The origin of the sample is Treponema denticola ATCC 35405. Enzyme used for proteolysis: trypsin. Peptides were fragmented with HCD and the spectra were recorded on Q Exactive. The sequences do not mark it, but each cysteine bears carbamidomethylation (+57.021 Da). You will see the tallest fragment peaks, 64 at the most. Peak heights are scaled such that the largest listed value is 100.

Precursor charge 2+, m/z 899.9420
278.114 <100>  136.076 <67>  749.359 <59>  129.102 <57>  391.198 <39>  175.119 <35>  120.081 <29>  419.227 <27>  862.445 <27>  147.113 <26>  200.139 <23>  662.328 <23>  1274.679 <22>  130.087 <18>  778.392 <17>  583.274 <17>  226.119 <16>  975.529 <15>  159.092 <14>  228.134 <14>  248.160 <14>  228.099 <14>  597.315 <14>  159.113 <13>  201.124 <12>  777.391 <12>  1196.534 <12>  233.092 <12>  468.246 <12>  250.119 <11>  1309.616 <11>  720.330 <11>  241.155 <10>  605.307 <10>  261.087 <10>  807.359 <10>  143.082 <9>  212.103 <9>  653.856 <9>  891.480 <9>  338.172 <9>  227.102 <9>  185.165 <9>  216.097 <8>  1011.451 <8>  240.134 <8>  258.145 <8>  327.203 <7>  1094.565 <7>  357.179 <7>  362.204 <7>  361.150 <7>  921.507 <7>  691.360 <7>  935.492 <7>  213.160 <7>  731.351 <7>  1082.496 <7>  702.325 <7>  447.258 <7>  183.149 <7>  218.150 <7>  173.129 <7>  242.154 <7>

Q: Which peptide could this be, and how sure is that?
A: YNLVINAGFSHDFSSK - secure, 99%

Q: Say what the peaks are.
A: y1 147.113, y4 468.246, y5 583.274, y6 720.330, y7 807.359, y9 1011.451, y10 1082.496, y11 1196.534, y12 1309.616, b2 278.114, b3 391.198, y1-H2O 129.102, y1-NH3 130.087, y6-H2O 702.325, b2-NH3 261.087, b13-NH3^2+ 731.351, a2 250.119, int(NLV) 327.203, Imm-F 120.081, Imm-Y 136.076

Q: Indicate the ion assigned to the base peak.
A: The ion b2 accounts for m/z 278.114: the first 2 residues (YN), charge 1+.

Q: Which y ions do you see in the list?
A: y1, y4, y5, y6, y7, y9, y10, y11 and y12.